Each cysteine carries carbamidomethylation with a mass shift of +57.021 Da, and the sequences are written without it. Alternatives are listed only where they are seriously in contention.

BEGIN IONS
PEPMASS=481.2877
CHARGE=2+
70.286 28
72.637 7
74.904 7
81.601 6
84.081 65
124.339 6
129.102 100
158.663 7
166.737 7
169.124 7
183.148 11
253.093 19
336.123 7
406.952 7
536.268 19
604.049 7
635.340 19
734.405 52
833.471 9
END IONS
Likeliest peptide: KVVVTSNSK (secure)
PTMs: none
Calculated mass: 960.5604 Da
Error: +0.5 ppm
Cleavages seen: 4 of 8
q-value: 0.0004
Measured neutral mass: 960.561 Da
Residues whose order the peaks leave open: T5-K9
Marked peaks:
84.081,K-NH3 immonium
129.102,y1-H2O
536.268,y5
635.340,y6
734.405,y7
833.471,y8

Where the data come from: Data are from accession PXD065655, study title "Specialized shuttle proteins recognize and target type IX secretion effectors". The biological source of the sample is Flavobacterium johnsoniae. The sample: strain: CJ1827 (streptomycin-resistant derivative of ATCC 17061); material: cell lysate; medium: Casitone Yeast Extract (CYE); extract: anti-GFP co-immunoprecipitation after DSSO cross-linking. Proteins were cut into peptides with trypsin. Run on Q Exactive Plus. Fragment peaks have been charge-reduced to 1+ wherever their charge could be determined.